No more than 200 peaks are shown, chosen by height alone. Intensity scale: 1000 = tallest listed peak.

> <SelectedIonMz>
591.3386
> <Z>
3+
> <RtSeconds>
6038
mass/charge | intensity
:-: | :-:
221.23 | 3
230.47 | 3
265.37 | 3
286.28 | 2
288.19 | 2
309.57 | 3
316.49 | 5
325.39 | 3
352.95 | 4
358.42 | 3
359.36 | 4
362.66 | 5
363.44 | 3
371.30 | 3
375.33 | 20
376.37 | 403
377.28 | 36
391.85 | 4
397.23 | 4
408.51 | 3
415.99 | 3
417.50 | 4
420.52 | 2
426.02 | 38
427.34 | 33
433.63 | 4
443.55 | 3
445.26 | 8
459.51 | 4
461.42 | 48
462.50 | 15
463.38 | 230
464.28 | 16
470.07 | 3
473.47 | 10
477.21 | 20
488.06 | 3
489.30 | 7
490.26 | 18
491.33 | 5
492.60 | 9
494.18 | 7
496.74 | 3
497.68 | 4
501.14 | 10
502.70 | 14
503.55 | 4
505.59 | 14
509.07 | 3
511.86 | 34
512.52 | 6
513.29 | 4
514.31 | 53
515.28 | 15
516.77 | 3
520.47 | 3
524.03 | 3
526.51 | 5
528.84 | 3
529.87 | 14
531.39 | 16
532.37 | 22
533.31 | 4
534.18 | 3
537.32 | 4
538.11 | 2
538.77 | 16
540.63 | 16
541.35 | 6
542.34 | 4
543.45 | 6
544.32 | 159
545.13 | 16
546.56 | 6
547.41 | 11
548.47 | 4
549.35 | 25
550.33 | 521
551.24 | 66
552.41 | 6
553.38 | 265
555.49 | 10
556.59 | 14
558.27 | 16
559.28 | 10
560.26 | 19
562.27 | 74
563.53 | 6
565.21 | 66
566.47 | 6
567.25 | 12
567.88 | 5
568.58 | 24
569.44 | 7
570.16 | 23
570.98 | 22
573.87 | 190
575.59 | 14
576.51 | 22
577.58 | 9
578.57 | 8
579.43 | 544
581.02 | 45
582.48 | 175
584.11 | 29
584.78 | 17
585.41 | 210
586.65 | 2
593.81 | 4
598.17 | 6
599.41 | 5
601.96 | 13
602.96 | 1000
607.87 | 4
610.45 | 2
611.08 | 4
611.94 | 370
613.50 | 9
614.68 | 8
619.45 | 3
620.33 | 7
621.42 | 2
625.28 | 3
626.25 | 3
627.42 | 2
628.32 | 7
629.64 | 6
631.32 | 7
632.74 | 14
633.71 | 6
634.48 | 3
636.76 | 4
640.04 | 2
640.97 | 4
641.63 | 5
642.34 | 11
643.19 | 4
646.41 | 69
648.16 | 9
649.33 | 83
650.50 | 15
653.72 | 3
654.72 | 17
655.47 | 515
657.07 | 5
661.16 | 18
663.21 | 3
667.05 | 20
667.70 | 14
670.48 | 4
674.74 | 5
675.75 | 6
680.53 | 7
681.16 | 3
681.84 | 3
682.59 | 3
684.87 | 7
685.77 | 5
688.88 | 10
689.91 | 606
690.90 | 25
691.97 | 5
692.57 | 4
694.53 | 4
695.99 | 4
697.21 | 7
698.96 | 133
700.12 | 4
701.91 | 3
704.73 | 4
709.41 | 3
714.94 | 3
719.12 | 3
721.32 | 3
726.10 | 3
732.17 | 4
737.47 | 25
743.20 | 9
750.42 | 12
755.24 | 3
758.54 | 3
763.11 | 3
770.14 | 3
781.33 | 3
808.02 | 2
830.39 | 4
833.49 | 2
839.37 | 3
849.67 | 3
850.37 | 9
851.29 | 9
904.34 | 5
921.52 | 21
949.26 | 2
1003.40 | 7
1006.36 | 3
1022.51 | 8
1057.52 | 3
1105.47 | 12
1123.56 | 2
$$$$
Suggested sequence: (tmt)-NVYMLATTVSSK(tmt) [0.99]
Molecular formula: C73[13C]8H136N16[15N]2O23S
Calculated monoisotopic mass: 1770.9956 Da
Precursor mass error: -0.9 ppm
Matched intensity: 66%
Backbone bonds with an ion: 8 of 11
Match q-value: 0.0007
Protein: Glucose 1,6-bisphosphate synthase (Pgm2l1, Q8CAA7)
Organism: Mus musculus
Neutral mass: 1770.994 Da
Residues whose order the peaks leave open: N1-Y3, L5-A6
Explained peaks: 376.37 = y(1), 377.28 = y(1) isotope, 461.42 = b(6)^2+, 463.38 = y(2), 464.28 = y(2) isotope, 511.86 = b(7)^2+, 532.37 = y(3)-H2O, 533.31 = y(3)-H2O isotope, 550.33 = y(3), 551.24 = y(3) isotope, 553.38 = b(8)-H2O^2+, 562.27 = b(8)^2+, 584.11 = y(9)^2+, 585.41 = precursor-H2O^3+, 602.96 = b(9)-H2O^2+, 611.94 = b(9)^2+, 646.41 = b(10)-H2O^2+, 649.33 = y(4), 650.50 = y(4) isotope, 655.47 = b(10)^2+, 689.91 = b(11)-H2O^2+, 698.96 = b(11)^2+, 737.47 = b(4), 921.52 = b(6)

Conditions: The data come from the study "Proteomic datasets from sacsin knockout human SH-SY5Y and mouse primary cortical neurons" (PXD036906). Sample origin: Mus musculus. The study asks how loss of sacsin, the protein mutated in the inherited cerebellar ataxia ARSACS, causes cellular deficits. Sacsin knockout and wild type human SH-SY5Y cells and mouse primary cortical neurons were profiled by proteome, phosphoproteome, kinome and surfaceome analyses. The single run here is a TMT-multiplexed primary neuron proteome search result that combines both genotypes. Protease: trypsin. Fragmentation method: CID. Expect fragment mass errors of up to 0.5 m/z.